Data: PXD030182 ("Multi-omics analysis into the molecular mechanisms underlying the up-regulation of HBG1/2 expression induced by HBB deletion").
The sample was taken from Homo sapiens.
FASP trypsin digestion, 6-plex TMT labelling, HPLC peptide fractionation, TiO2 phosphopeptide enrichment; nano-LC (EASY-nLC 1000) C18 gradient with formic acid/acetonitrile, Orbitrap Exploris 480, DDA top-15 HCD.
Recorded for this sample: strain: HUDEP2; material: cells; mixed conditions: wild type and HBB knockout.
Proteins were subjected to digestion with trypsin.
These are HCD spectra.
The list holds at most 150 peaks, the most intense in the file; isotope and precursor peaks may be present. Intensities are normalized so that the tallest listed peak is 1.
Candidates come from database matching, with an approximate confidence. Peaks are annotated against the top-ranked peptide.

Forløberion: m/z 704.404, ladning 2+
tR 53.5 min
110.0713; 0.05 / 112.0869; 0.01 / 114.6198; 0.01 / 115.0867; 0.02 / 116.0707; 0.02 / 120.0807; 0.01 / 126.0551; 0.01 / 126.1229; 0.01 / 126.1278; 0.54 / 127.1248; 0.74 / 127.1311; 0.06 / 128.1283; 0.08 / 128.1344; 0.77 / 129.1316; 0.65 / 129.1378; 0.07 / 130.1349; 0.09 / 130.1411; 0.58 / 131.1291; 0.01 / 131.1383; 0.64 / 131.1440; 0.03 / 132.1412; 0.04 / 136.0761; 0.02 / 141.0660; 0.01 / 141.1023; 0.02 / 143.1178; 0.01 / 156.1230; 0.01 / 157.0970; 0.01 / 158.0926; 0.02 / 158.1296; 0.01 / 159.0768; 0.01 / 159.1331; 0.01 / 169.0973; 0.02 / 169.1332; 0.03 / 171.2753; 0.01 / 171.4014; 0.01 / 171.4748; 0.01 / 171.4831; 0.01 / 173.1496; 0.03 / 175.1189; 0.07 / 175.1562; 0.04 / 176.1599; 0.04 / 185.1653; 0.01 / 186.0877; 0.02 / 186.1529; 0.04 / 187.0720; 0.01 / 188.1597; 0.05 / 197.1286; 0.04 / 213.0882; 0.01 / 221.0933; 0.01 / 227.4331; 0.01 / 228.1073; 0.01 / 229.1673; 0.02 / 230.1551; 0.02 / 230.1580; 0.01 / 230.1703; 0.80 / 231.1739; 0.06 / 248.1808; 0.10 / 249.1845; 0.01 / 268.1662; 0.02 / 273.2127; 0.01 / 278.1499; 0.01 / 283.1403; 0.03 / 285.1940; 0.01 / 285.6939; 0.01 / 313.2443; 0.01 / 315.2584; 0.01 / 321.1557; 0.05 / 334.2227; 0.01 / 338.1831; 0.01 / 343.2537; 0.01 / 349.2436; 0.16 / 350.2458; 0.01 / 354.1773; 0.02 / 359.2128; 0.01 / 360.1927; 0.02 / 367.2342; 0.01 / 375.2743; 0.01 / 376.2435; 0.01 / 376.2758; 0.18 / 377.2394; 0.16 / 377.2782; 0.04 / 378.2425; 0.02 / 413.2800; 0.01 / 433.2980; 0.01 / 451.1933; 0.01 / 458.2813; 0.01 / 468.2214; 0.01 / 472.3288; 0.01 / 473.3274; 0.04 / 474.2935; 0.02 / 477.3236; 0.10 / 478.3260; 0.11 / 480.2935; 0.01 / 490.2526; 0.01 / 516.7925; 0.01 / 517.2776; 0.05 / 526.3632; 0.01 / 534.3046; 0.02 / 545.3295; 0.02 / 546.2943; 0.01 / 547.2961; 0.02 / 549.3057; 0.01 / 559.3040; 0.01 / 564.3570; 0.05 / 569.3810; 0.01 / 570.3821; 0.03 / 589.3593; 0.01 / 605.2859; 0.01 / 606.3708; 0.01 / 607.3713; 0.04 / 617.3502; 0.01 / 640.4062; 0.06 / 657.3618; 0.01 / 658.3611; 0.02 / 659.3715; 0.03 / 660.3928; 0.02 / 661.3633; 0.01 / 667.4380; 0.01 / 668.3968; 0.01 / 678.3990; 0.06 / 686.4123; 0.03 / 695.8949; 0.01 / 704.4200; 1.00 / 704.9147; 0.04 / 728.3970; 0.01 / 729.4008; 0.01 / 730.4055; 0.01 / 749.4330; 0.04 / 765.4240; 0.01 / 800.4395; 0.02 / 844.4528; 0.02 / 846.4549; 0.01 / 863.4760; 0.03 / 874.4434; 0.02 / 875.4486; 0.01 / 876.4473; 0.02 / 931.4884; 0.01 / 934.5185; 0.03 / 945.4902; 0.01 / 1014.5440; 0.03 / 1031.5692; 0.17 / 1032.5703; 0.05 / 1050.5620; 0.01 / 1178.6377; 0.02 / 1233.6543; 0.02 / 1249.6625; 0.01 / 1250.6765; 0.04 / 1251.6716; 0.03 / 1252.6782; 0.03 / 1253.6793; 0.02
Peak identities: 230.1703 -> cleaved tag, 128.1344 -> tag reporter, 127.1248 -> tag reporter, 129.1316 -> tag reporter, 131.1383 -> tag reporter, 130.1411 -> tag reporter, 126.1278 -> tag reporter, 376.2758 -> y1+, 1031.5692 -> y8+, 349.2436 -> a1+, 377.2394 -> b1+, 477.3236 -> y2+, 130.1349 -> tag reporter, 128.1283 -> tag reporter, 129.1378 -> tag reporter, 127.1311 -> tag reporter, 231.1739 -> cleaved tag iso1, 678.3990 -> y4+, 1032.5703 -> y8+ iso1, 564.3570 -> y3+, 377.2782 -> y1+ iso1, 749.4330 -> y5+, 132.1412 -> tag reporter iso1, 283.1403 -> int PAN, 863.4760 -> y6+, 131.1440 -> tag reporter, 659.3715 -> b4+, 1014.5440 -> y8-NH3+, 934.5185 -> y7+, 844.4528 -> b6+, 545.3295 -> b3+, 660.3928 -> y4-H2O+, 474.2935 -> b2+, 354.1773 -> int PANA, 378.2425 -> b1+ iso1, 695.8949 -> p-NH3++, 468.2214 -> int PANAN, 350.2458 -> a1+ iso1, 931.4884 -> b7+, 846.4549 -> y6-NH3+, 120.0807 -> immonium F, 126.1229 -> tag reporter
Candidate: (+229.16)-FPANANSTK(+229.16) (99%)
Mods: a TMT 6/10/11-plex tag on the N-terminus and a TMT 6/10/11-plex tag on K9
Elemental formula: C57[13C]8H104N14[15N]2O18
Calculated mass: 1406.7924 Da
Intensity explained: 68%
Bonds covered: 8 of 8
Source protein: S1 RNA-binding domain-containing protein 1 (SRBD1, Q8N5C6)
Protein positions: 197-205
Taxon: Homo sapiens
Looks chimeric with: (+229.16)-EVAEAATGEDASSPPPK(+229.16), charge 3, m/z 705.37; its peaks: 458.2813 -> b2+, 473.3274 -> y2+, 570.3821 -> y3+, 658.3611 -> b4+, 667.4380 -> y4+, 729.4008 -> b5+, 800.4395 -> b6+